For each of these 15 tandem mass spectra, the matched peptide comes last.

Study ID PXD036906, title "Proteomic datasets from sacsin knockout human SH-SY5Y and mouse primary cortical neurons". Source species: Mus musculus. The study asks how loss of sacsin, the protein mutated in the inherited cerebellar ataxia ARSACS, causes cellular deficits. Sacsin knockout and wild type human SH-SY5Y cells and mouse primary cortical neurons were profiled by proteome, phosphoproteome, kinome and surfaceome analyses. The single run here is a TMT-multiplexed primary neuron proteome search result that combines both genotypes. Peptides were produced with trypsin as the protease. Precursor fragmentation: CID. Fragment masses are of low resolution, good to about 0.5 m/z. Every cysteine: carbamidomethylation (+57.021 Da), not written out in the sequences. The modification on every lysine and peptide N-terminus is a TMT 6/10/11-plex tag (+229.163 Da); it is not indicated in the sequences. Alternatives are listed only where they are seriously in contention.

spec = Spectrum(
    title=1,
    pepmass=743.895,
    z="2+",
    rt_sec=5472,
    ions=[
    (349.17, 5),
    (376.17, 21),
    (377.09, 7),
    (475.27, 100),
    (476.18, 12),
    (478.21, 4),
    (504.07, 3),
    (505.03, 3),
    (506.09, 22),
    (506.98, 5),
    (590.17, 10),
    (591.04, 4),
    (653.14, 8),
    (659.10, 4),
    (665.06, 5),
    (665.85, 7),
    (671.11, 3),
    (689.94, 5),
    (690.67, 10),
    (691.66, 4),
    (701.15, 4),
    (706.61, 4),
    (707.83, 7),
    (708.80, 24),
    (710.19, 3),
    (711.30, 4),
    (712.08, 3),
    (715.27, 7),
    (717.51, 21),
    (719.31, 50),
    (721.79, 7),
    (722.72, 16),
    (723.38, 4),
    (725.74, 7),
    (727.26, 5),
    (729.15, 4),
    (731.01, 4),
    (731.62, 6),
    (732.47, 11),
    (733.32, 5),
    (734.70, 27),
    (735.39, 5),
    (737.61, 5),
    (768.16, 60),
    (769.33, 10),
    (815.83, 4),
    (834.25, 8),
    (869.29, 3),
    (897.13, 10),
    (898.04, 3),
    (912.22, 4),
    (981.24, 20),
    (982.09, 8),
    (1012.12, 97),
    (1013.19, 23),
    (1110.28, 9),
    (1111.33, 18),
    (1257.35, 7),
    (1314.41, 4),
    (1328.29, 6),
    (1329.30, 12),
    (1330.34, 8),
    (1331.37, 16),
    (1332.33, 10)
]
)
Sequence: FEFDEDVK, probability 99%
Explained peaks: 376.17: y1; 475.27: y2; 590.17: y3; 719.31: y4; 834.25: y5; 981.24: y6; 1110.28: y7; 506.09: b2; 653.14: b3; 768.16: b4; 897.13: b5; 1012.12: b6; 1111.33: b7; 701.15: y4-H2O; 349.17: a1; 478.21: a2; 869.29: a5; 734.70: prec-H2O++; 476.18: y2 isotope; 506.98: b2 isotope; 591.04: y3 isotope; 769.33: b4 isotope; 898.04: b5 isotope; 982.09: y6 isotope; 1013.19: b6 isotope

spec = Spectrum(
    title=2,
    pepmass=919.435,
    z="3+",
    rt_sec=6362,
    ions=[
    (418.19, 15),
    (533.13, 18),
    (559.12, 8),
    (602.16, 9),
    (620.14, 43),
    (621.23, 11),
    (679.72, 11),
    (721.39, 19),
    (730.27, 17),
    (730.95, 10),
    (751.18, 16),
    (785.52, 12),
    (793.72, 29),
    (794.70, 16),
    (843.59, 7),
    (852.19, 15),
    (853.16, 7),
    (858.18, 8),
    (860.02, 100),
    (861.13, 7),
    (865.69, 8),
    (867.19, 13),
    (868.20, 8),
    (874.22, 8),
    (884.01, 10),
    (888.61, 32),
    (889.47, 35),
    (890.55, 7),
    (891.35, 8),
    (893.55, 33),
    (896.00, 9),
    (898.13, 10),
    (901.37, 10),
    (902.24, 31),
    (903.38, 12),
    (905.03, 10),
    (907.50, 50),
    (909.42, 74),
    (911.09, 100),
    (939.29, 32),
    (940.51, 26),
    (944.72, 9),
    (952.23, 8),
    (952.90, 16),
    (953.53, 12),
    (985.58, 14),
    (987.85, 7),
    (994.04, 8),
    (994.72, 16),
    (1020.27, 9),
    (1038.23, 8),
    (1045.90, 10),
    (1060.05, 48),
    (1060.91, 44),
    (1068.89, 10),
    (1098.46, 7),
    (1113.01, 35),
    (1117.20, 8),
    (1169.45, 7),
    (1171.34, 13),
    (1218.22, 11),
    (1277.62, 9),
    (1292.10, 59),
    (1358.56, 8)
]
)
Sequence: VLQCQEEELTQMVSTMSDGWR, probability 90%
Explained peaks: 418.19: y3; 533.13: y4; 620.14: y5; 751.18: y6; 852.19: y7; 939.29: y8; 1038.23: y9; 1169.45: y10; 1358.56: b9; 860.02: b12++; 909.42: b13++; 952.90: b14++; 1068.89: b16++; 1113.01: b17++; 602.16: y5-H2O; 1020.27: y9-H2O; 1098.46: b7-H2O; 721.39: b10-H2O++; 785.52: b11-H2O++; 1060.05: b16-H2O++; 730.27: b4 or b10++; 621.23: y5 isotope; 853.16: y7 isotope

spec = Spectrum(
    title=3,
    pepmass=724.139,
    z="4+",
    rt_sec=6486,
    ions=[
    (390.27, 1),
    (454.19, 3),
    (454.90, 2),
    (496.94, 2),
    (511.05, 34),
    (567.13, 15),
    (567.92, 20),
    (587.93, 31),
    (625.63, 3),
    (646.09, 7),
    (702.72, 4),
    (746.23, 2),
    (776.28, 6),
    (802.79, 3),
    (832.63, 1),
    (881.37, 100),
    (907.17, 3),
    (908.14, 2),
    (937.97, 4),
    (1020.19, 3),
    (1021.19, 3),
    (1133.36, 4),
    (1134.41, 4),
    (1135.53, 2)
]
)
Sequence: FELCQLLPLFLPPTTVPPECHR, probability 90%
Explained peaks: 646.09: y11++; 702.72: y12++; 776.28: y13++; 881.37: y15++; 587.93: y15+++; 907.17: b5; 1020.19: b6; 511.05: b6++; 1133.36: b7; 567.13: b7++; 908.14: b5 isotope

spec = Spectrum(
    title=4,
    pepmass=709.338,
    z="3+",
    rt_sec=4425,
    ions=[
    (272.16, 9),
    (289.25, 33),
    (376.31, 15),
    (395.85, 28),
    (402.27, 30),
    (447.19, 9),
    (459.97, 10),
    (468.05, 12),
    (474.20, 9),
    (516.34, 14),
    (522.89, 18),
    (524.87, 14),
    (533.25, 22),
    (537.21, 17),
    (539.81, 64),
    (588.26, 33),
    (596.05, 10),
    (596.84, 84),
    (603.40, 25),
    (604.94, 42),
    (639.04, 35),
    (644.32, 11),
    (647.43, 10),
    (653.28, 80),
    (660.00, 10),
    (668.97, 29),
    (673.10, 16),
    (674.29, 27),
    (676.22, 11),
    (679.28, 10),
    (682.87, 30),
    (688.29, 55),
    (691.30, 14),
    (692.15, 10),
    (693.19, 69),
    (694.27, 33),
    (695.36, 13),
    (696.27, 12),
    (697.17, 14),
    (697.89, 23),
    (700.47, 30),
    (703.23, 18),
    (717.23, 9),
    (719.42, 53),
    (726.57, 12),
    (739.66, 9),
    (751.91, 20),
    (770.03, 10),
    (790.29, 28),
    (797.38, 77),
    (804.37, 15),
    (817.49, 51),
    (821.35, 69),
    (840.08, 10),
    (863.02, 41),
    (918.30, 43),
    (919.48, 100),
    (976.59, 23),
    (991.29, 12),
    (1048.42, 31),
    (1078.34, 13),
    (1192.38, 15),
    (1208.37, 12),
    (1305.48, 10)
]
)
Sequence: MAGVMAQCGGLQCMLNR, probability 99%
Explained peaks: 289.25: y2; 402.27: y3; 533.25: y4; 693.19: y5; 821.35: y6; 991.29: y8; 1048.42: y9; 524.87: y9++; 1208.37: y10; 604.94: y10++; 668.97: y11++; 770.03: y13++; 588.26: b4; 719.42: b5; 790.29: b6; 918.30: b7; 1078.34: b8; 539.81: b8++; 1192.38: b10; 596.84: b10++; 1305.48: b11; 653.28: b11++; 717.23: b12++; 797.38: b13++; 863.02: b14++; 919.48: b15++; 976.59: b16++; 272.16: y2-NH3; 676.22: y5-NH3; 804.37: y6-NH3; 644.32: b11-H2O++; 691.30: a5; 694.27: y5 isotope

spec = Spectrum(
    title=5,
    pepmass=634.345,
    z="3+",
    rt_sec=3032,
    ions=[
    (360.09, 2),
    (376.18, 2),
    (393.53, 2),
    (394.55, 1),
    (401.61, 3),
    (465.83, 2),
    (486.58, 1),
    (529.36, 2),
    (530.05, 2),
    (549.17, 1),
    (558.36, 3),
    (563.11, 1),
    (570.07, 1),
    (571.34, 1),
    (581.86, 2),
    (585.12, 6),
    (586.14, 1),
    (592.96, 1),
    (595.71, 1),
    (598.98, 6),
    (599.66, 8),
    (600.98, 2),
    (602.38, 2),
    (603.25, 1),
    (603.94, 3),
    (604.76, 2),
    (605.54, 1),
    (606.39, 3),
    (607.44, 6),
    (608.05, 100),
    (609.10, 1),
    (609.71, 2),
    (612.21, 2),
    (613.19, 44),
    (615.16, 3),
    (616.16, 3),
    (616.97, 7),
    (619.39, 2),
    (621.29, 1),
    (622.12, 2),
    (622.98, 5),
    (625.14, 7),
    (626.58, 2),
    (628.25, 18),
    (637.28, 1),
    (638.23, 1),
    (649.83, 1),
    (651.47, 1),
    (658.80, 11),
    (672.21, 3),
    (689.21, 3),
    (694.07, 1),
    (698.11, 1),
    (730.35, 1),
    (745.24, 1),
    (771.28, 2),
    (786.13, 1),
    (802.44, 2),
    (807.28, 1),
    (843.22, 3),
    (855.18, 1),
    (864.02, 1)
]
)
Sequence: GAALFLQQGNSPQGQR, probability 90%
Explained peaks: 585.12: y5; 672.21: y6; 843.22: y8; 689.21: b5; 558.36: b9++; 615.16: b10++; 658.80: b11++; 628.25: prec-H2O+++; 586.14: y5 isotope

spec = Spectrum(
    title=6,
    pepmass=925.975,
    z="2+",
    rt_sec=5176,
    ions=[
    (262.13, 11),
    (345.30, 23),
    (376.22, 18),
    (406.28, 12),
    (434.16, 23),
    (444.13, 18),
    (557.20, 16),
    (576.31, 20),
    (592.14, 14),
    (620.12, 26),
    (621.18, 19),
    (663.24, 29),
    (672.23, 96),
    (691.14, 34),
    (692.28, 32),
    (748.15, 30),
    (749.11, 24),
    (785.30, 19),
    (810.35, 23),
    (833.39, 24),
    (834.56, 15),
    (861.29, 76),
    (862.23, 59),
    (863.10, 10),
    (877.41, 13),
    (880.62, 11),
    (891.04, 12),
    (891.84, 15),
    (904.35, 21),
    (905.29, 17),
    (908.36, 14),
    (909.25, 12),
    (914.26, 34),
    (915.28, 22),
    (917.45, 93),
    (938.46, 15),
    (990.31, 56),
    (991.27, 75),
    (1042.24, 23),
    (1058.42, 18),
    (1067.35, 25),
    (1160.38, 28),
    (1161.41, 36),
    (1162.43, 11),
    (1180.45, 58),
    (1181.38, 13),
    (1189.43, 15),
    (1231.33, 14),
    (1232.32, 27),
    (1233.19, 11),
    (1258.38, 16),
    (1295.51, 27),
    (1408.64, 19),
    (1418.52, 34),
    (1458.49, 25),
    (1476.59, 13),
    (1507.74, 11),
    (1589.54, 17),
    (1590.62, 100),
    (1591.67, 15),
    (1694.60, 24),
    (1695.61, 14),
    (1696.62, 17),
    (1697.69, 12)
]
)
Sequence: GFWAGLPVTVCGDSR, probability 90%
Explained peaks: 262.13: y2; 990.31: y9; 1160.38: y11; 1231.33: y12; 620.12: b3; 691.14: b4; 748.15: b5; 861.29: b6; 1589.54: b13; 406.28: a2; 592.14: a3; 663.24: a4; 833.39: a6; 434.16: b2 or y4

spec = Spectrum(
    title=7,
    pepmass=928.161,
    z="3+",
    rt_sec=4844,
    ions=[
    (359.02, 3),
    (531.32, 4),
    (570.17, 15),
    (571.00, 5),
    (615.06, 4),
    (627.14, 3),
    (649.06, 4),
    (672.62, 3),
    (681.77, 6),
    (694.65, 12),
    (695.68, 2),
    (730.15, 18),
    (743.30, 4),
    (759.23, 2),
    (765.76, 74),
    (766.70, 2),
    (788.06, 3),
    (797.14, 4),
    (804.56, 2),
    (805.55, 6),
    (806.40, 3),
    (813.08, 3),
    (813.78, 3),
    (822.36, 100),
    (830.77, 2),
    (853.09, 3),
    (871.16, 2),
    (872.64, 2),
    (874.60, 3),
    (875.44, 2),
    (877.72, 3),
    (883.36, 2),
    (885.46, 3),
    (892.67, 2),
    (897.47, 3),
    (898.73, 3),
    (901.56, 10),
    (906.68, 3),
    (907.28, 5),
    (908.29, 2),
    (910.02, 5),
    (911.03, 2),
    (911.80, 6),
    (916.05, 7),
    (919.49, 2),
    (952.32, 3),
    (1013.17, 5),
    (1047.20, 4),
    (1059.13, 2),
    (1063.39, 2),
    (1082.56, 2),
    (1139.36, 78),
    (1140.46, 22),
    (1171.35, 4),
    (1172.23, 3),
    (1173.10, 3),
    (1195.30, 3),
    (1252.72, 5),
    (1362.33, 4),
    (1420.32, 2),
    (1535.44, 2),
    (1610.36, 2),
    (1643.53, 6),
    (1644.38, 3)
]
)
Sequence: EPTSVSDSENIAAIPSPVTSPVLSR, probability 90%
Explained peaks: 759.23: y7; 1139.36: y11; 570.17: y11++; 919.49: y18++; 359.02: b1; 743.30: b5; 694.65: b11++; 730.15: b12++; 765.76: b13++; 1643.53: b14; 822.36: b14++; 1140.46: y11 isotope; 1644.38: b14 isotope

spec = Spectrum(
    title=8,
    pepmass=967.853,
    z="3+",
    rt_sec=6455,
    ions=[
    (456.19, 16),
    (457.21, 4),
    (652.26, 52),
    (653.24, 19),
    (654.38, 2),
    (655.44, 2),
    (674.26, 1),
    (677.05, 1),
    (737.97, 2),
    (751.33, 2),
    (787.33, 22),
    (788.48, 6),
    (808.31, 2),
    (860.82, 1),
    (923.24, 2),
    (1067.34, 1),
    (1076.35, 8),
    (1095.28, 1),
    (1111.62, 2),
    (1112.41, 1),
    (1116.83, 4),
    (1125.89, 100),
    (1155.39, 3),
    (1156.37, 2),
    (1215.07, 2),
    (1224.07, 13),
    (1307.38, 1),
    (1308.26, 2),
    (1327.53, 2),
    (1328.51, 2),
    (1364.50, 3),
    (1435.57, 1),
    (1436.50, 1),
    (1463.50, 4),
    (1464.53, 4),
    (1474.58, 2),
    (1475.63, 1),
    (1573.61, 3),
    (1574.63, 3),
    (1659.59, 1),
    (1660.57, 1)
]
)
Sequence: SEVEIPATVTAFVFEEDGVPVPALR, probability 90%
Explained peaks: 456.19: y4; 652.26: y6; 751.33: y7; 808.31: y8; 1328.51: y12; 1574.63: y14; 1155.39: b9; 1327.53: b11; 1474.58: b12; 1573.61: b13; 1076.35: b18++; 1125.89: b19++; 1224.07: b21++; 1364.50: b24++; 787.33: b5 or b13++; 457.21: y4 isotope; 653.24: y6 isotope; 1156.37: b9 isotope; 1475.63: b12 isotope

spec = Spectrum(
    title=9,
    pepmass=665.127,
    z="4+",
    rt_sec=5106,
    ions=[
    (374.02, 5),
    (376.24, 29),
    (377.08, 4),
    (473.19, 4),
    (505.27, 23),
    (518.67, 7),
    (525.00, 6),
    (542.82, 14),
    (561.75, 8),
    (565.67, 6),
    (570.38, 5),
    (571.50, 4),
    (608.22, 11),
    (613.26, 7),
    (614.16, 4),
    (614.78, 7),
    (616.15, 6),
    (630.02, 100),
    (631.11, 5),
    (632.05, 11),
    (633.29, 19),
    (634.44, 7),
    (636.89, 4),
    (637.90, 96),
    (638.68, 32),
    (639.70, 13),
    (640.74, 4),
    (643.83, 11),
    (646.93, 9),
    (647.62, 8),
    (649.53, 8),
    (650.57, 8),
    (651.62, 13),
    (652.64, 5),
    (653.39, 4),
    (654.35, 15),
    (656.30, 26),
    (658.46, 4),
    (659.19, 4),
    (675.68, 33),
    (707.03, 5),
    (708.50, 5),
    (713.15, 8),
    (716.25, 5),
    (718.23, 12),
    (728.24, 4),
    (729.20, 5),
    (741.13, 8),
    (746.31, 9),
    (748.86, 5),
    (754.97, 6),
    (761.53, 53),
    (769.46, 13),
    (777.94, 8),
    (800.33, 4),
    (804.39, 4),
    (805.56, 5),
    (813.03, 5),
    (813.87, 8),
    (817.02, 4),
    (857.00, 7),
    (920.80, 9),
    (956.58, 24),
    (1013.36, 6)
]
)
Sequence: RLEGQVEALSLEASQALQEK, probability 99%
Explained peaks: 376.24: y1; 505.27: y2; 633.29: y3; 746.31: y4; 777.94: b12++; 813.87: b13++; 857.00: b14++; 920.80: b15++; 956.58: b16++; 377.08: y1 isotope; 634.44: y3 isotope

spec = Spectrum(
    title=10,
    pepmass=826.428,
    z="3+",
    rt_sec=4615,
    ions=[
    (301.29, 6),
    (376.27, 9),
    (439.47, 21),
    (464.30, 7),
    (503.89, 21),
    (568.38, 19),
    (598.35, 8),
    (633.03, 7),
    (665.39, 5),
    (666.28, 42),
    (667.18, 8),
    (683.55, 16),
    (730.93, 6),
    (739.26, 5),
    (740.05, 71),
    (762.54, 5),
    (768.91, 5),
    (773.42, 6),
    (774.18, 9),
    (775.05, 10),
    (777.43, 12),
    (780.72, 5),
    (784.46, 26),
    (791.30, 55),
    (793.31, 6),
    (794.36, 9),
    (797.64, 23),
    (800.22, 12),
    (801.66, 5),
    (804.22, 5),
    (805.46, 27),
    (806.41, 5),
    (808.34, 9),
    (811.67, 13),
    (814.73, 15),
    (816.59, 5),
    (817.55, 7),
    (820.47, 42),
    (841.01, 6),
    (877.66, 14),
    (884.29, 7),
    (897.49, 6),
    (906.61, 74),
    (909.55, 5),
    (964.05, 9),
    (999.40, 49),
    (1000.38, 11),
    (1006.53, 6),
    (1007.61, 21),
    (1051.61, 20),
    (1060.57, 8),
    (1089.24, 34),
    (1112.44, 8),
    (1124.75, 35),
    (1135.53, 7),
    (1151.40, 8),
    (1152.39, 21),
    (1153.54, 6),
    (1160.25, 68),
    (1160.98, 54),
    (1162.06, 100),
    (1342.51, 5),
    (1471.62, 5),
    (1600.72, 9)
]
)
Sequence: AYSDMSDLTEEESGKK, probability 99%
Explained peaks: 376.27: y1; 877.66: y4; 439.47: y4++; 1006.53: y5; 503.89: y5++; 1135.53: y6; 568.38: y6++; 633.03: y7++; 683.55: y8++; 740.05: y9++; 797.64: y10++; 841.01: y11++; 906.61: y12++; 964.05: y13++; 1007.61: y14++; 1089.24: y15++; 301.29: b1; 464.30: b2; 666.28: b4; 884.29: b6; 999.40: b7; 1112.44: b8; 1342.51: b10; 1471.62: b11; 1600.72: b12; 1051.61: b15++; 730.93: y9-H2O++; 897.49: y12-H2O++; 598.35: b9-H2O++; 820.47: prec-H2O+++; 667.18: b4 isotope; 1000.38: b7 isotope

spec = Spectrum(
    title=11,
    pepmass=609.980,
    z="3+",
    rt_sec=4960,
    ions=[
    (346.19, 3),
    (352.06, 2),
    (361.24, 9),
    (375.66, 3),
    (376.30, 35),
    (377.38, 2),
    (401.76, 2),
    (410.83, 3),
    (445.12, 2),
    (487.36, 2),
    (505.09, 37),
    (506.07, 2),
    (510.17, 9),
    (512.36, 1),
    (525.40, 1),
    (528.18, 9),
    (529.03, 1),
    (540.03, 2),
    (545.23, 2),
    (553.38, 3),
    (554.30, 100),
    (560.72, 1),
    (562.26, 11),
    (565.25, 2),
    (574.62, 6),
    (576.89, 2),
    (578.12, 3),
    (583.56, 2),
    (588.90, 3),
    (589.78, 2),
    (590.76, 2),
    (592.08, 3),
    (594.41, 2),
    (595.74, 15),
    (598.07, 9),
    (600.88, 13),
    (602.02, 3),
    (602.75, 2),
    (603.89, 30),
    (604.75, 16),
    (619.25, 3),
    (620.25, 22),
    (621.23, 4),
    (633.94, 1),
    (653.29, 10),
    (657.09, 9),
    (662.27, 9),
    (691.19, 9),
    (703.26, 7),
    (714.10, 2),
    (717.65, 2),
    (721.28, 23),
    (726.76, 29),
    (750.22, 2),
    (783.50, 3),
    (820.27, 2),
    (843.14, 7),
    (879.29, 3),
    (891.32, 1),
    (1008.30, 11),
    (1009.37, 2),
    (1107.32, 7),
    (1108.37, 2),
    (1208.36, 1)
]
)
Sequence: DYIEEEVTDEK, probability 99%
Explained peaks: 376.30: y1; 505.09: y2; 620.25: y3; 721.28: y4; 361.24: y4++; 410.83: y5++; 750.22: b4; 879.29: b5; 1008.30: b6; 1107.32: b7; 554.30: b7++; 662.27: b9++; 726.76: b10++; 703.26: y4-H2O; 401.76: y5-H2O++; 653.29: b9-H2O++; 377.38: y1 isotope; 506.07: y2 isotope; 1009.37: b6 isotope; 1108.37: b7 isotope

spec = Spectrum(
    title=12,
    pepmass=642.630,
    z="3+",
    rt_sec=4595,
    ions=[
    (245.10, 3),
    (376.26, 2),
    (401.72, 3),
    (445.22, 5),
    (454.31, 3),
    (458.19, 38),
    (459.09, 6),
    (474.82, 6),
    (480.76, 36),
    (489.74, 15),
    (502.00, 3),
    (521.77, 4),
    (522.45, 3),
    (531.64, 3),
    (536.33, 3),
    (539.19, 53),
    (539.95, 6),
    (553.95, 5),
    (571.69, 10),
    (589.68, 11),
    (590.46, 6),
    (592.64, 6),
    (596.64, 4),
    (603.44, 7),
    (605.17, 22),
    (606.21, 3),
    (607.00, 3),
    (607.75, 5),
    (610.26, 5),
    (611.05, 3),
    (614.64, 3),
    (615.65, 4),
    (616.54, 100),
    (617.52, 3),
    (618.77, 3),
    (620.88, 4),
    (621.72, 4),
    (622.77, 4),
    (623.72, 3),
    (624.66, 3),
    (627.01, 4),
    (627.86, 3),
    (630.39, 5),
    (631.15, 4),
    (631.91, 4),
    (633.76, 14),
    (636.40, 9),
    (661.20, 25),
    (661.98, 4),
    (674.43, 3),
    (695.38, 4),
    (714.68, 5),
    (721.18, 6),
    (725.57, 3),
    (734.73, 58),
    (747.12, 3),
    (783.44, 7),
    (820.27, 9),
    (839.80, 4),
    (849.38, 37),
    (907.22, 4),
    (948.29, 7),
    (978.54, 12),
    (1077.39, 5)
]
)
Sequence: ECDSVSAVDEFPDAR, probability 99%
Explained peaks: 458.19: y4; 605.17: y5; 849.38: y7; 948.29: y8; 474.82: y8++; 603.44: y11++; 721.18: b4; 820.27: b5; 907.22: b6; 978.54: b7; 489.74: b7++; 1077.39: b8; 539.19: b8++; 661.20: b10++; 734.73: b11++; 480.76: b7-H2O++; 459.09: y4 isotope

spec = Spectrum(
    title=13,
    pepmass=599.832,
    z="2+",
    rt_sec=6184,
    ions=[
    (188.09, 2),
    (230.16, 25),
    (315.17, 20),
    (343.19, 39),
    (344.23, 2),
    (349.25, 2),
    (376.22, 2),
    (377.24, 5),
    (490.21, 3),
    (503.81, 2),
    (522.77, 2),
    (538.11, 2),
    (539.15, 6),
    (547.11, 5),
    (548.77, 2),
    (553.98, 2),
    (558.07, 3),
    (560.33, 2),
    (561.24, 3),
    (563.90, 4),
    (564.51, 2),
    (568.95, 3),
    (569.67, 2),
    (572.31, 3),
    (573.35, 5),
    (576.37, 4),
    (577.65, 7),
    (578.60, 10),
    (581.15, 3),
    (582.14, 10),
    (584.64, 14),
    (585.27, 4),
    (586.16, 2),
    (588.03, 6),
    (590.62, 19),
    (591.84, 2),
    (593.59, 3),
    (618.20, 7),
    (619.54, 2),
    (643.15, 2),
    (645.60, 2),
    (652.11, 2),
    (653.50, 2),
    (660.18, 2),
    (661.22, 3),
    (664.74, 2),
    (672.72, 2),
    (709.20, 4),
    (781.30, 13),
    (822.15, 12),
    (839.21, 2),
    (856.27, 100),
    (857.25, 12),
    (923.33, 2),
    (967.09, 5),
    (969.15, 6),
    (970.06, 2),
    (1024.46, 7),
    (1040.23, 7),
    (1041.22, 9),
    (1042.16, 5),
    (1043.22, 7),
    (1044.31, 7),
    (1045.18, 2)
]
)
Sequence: FLQYWGR, probability 90%
Explained peaks: 581.15: y4; 709.20: y5; 822.15: y6; 377.24: b1; 490.21: b2; 618.20: b3; 781.30: b4; 1024.46: b6; 590.62: prec-H2O++

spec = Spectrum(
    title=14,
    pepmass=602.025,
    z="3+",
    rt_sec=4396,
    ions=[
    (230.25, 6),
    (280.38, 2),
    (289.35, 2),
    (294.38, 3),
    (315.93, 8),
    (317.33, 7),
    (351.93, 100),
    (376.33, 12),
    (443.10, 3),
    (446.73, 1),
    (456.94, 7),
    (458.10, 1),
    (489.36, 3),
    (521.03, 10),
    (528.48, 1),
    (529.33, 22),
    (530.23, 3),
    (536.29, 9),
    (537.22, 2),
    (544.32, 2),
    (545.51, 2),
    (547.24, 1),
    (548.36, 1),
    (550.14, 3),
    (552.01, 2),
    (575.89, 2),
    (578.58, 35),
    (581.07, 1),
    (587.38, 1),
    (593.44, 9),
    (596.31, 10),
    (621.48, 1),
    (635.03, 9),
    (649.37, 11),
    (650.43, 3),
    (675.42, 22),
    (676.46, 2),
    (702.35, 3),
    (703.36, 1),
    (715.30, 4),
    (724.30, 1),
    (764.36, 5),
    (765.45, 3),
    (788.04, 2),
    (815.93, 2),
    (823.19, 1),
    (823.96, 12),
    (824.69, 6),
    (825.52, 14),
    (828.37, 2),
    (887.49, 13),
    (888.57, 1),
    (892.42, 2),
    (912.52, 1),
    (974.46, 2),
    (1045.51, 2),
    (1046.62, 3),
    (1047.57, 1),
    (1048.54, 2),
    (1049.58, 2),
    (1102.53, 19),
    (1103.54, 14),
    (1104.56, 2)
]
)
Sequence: KDPLQDICK, probability 99%
Explained peaks: 376.33: y1; 536.29: y2; 649.37: y3; 764.36: y4; 892.42: y5; 1102.53: y7; 294.38: b1++; 702.35: b2; 351.93: b2++; 456.94: b4++; 521.03: b5++; 578.58: b6++; 635.03: b7++; 596.31: prec-H2O+++; 537.22: y2 isotope; 650.43: y3 isotope; 703.36: b2 isotope; 765.45: y4 isotope; 1103.54: y7 isotope

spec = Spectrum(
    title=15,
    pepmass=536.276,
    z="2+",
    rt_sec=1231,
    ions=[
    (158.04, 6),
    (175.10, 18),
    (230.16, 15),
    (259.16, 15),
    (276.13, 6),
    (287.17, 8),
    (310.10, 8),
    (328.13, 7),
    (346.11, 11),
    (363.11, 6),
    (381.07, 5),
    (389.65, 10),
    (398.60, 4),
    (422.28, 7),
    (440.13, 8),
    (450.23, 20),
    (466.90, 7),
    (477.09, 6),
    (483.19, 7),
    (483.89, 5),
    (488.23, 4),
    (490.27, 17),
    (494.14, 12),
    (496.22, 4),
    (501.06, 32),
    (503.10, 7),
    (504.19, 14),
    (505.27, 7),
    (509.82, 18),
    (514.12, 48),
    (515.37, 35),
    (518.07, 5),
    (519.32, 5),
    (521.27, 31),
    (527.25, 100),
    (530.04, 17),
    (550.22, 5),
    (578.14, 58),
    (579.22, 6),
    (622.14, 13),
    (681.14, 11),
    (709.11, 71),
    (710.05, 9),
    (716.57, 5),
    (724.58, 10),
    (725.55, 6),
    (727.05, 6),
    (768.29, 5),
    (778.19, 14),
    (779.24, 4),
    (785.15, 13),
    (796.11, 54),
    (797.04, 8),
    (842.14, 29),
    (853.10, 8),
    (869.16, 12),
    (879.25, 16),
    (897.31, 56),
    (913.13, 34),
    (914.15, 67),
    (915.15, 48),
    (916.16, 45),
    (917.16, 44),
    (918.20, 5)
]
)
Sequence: GYQMSTR, probability 99%
Explained peaks: 175.10: y1; 276.13: y2; 363.11: y3; 494.14: y4; 622.14: y5; 785.15: y6; 287.17: b1; 450.23: b2; 578.14: b3; 709.11: b4; 796.11: b5; 897.31: b6; 158.04: y1-NH3; 346.11: y3-NH3; 477.09: y4-NH3; 778.19: b5-H2O; 879.25: b6-H2O; 259.16: a1; 422.28: a2; 550.22: a3; 527.25: prec-H2O++; 579.22: b3 isotope; 710.05: b4 isotope; 797.04: b5 isotope